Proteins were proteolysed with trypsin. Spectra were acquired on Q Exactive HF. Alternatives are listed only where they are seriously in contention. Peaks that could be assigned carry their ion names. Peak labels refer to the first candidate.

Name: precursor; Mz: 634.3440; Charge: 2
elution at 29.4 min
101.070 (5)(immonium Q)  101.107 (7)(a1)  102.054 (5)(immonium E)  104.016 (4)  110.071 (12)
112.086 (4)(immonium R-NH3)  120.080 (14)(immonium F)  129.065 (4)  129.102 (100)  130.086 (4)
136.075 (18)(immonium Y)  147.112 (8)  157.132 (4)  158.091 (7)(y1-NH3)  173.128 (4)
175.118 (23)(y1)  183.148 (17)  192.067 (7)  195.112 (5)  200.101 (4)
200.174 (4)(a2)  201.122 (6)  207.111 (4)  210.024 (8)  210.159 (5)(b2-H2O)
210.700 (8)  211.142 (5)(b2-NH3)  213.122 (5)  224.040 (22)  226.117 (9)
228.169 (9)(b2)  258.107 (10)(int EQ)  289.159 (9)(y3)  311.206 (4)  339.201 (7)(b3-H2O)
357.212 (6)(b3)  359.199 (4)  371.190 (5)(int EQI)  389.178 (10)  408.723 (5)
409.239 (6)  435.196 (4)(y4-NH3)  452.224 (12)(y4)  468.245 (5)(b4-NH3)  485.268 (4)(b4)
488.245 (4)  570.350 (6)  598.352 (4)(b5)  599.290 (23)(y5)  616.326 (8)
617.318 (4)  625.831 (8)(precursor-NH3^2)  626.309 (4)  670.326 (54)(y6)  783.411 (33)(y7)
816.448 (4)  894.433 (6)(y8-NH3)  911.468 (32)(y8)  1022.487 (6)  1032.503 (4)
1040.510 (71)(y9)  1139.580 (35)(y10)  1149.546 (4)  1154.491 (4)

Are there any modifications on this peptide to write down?
Modifications to report: none.

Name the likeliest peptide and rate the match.
KVEQIAFYGGR (confident)

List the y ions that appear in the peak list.
y1, y3, y4, y5, y6, y7, y8, y9 and y10.

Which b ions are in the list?
b2, b3, b4 and b5.

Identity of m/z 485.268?
The signal at m/z 485.268 is annotated b4: the first 4 residues (KVEQ), charge 1+.